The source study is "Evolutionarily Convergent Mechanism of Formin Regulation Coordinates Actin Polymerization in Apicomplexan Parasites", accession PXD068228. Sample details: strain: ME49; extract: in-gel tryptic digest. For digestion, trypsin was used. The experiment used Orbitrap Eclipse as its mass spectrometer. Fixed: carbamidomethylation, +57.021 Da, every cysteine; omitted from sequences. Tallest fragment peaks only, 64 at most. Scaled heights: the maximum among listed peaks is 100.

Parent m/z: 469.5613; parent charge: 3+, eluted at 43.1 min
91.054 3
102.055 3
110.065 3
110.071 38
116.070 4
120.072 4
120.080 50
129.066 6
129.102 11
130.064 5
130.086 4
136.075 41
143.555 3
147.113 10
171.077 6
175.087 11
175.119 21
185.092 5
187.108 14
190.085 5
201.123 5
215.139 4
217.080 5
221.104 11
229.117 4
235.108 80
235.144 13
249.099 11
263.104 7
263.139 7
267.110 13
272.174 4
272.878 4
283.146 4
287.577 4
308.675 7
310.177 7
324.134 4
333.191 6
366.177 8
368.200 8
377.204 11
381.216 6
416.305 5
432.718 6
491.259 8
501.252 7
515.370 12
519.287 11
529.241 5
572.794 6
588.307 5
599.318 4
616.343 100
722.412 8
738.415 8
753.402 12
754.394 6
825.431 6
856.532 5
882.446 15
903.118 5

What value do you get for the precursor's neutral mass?
(m/z − 1.00728) × 3 = 1405.662 Da.

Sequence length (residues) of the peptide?
Length: 12 residues.

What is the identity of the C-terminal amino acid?
R, that is, arginine.

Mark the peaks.
* 102.055 = immonium E
* 110.071 = immonium H
* 120.080 = immonium F
* 136.075 = immonium Y
* 175.119 = y1
* 185.092 = internal PS
* 187.108 = internal SV
* 201.123 = internal VE-CO
* 229.117 = internal VE
* 235.108 = a2
* 235.144 = internal YV-CO
* 249.099 = internal EH-H2O
* 263.104 = b2
* 263.139 = internal YV
* 267.110 = internal EH
* 308.675 = y6^2
* 333.191 = y3
* 366.177 = internal VEH
* 368.200 = y7-H2O^2
* 377.204 = y7^2
* 432.718 = y8-H2O^2
* 491.259 = y9^2
* 519.287 = y5
* 529.241 = internal YVEH
* 572.794 = y10^2
* 599.318 = y6-NH3
* 616.343 = y6
* 753.402 = y7
* 882.446 = y8

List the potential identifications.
{"DFYVEHPSVASR": "99%"}

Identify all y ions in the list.
y1, y3, y5, y6, y7, y8, y9 and y10.

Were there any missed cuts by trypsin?
Missed cleavages: none.

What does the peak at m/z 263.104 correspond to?
For m/z 263.104, the assignment is b2: the first 2 residues (DF), charge 1+.